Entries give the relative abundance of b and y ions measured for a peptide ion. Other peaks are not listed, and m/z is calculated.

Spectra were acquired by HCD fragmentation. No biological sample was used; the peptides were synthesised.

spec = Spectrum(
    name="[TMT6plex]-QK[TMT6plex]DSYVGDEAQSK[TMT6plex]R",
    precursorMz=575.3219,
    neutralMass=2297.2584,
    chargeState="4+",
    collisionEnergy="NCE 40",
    productMz=[175.12, 266.69, 310.21, 358.23, 374.24, 409.76, 415.76, 459.28, 474.28, 531.79, 540.81, 560.30, 590.34, 609.84, 618.85, 647.69, 676.37, 691.37, 708.72, 734.88, 740.89, 776.41, 792.40, 818.50, 883.95, 947.55, 1062.57, 1119.60],
    RelativeIntensity=[0.360, 0.045, 0.045, 0.146, 0.034, 0.607, 0.955, 0.315, 0.955, 0.079, 0.573, 0.169, 0.214, 0.169, 0.169, 0.056, 1.000, 0.157, 0.236, 0.348, 0.326, 0.112, 0.101, 0.045, 0.034, 0.067, 0.045, 0.090],
    ion=["y1", "y2²⁺", "y3²⁺", "b1", "y4²⁺", "y5²⁺", "b3²⁺", "b4²⁺", "y6²⁺", "y7²⁺", "b5²⁺", "y8²⁺", "b6²⁺", "y9²⁺", "b7²⁺", "y13³⁺", "b8²⁺", "y10²⁺", "b13³⁺", "y11²⁺", "b9²⁺", "b10²⁺", "y12²⁺", "y5", "b12²⁺", "y6", "y7", "y8"]
)

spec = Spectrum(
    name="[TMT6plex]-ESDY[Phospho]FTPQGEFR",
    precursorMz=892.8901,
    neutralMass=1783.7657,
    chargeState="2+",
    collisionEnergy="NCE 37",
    productMz=[175.12, 322.19, 359.21, 446.24, 451.23, 508.25, 561.27, 636.31, 733.36, 804.30, 834.41, 951.37, 981.48, 1052.42, 1224.51, 1277.53, 1339.54, 1426.57, 1463.59, 1610.66],
    RelativeIntensity=[0.550, 0.960, 0.750, 0.200, 0.070, 0.270, 1.000, 0.060, 0.660, 0.240, 0.140, 0.240, 0.120, 0.210, 0.240, 0.050, 0.060, 0.130, 0.050, 0.070],
    ion=["y1", "y2", "b1", "b2", "y3", "y4", "b3", "y5", "y6", "b4", "y7", "b5", "y8", "b6", "y9", "b8", "y10", "y11", "b10", "b11"]
)

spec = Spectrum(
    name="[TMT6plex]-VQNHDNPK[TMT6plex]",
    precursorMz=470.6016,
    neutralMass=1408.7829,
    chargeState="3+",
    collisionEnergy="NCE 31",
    productMz=[237.17, 329.24, 354.70, 376.28, 412.22, 420.23, 457.30, 469.24, 473.33, 571.34, 587.37, 702.40, 708.40, 823.43],
    RelativeIntensity=[0.200, 0.030, 0.260, 0.290, 1.000, 0.040, 0.110, 0.490, 0.970, 0.420, 0.370, 0.220, 0.030, 0.030],
    ion=["y2²⁺", "b1", "b4²⁺", "y1", "b5²⁺", "y5²⁺", "b2", "b6²⁺", "y2", "b3", "y3", "y4", "b4", "b5"]
)

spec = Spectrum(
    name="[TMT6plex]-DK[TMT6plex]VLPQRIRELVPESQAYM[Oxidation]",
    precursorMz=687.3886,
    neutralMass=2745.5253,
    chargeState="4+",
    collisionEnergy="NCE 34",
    productMz=[166.05, 329.12, 345.20, 351.73, 401.27, 457.81, 470.31, 522.34, 565.35, 603.05, 636.07, 668.42, 702.46, 711.44, 740.45, 783.13, 806.81, 847.53, 861.17, 914.61, 1110.17],
    RelativeIntensity=[1.000, 0.250, 0.130, 0.020, 0.040, 0.050, 0.020, 0.020, 0.050, 0.060, 0.050, 0.020, 0.080, 0.100, 0.090, 0.250, 0.090, 0.010, 0.020, 0.010, 0.010],
    ion=["y1", "y2", "b1", "b2²⁺", "b3²⁺", "b4²⁺", "b8³⁺", "b9³⁺", "b10³⁺", "b11³⁺", "b12³⁺", "b13³⁺", "b2", "b14³⁺", "b15³⁺", "b16³⁺", "b17³⁺", "b10²⁺", "b18³⁺", "b4", "b15²⁺"]
)

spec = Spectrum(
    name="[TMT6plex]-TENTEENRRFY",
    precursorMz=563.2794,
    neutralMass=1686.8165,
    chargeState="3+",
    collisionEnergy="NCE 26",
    productMz=[182.08, 378.20, 442.72, 460.26, 485.25, 574.30, 602.29, 614.79, 675.35, 680.34, 804.39, 933.44],
    RelativeIntensity=[0.250, 1.000, 0.640, 0.330, 0.070, 0.370, 0.140, 0.430, 0.350, 0.090, 0.500, 0.640],
    ion=["y1", "y5²⁺", "y6²⁺", "b2", "y3", "b3", "b8²⁺", "y9²⁺", "b4", "b9²⁺", "b5", "b6"]
)

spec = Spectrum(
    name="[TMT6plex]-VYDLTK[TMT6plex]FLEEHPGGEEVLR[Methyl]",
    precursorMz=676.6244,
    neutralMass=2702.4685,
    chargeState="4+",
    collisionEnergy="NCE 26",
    productMz=[189.13, 329.24, 401.29, 435.74, 504.27, 530.33, 568.79, 589.86, 607.33, 612.01, 644.36, 659.37, 663.37, 699.72, 716.39, 719.94, 768.40, 773.42, 784.46, 792.42, 801.43, 839.12, 848.98, 870.47, 917.51],
    RelativeIntensity=[0.040, 0.010, 0.030, 1.000, 0.050, 0.020, 0.190, 0.050, 0.100, 0.450, 0.020, 0.030, 0.110, 0.170, 0.030, 0.050, 0.020, 0.100, 0.290, 0.020, 0.040, 0.060, 0.340, 0.360, 0.370],
    ion=["y1", "b1", "y3", "y8²⁺", "y9²⁺", "y4", "y10²⁺", "b6²⁺", "b3", "b11³⁺", "b12³⁺", "y5", "b13³⁺", "y16³⁺", "y6", "b8²⁺", "b16³⁺", "y7", "b9²⁺", "y18³⁺", "b17³⁺", "b18³⁺", "b10²⁺", "y8", "b11²⁺"]
)